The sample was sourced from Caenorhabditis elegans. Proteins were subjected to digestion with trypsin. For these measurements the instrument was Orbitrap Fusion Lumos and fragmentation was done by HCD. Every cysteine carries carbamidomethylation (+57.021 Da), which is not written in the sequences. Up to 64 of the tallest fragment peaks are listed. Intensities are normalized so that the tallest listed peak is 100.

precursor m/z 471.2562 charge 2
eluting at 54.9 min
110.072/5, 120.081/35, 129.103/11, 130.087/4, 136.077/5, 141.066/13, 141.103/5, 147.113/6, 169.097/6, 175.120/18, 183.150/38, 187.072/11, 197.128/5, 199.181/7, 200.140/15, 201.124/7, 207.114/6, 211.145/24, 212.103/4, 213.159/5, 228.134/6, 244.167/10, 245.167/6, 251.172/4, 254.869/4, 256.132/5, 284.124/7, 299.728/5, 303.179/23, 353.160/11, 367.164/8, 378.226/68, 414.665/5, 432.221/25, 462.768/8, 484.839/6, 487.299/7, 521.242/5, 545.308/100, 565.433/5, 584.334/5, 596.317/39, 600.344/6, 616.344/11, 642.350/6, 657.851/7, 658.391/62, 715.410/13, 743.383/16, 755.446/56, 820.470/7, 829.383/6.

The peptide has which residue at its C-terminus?
R (arginine).

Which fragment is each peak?
y1 175.12
y2 303.18
y3 432.22
y4 545.31
y5 658.39
y6 755.45
y6^2+ 378.23
b2 187.07
b3 284.12
a3 256.13
int PL-28 183.15
int PL 211.15

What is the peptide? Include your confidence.
ADPLLEQR, near certain, 99%

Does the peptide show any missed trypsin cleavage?
None.

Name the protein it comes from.
U5 small nuclear ribonucleoprotein 200 kDa helicase (snrp-200, Q9U2G0), residues 938 to 945.

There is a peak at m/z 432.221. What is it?
m/z 432.221 is assigned as y3, that is, the last 3 residues (EQR), charge 1+.

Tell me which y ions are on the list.
y1, y2, y3, y4, y5 and y6.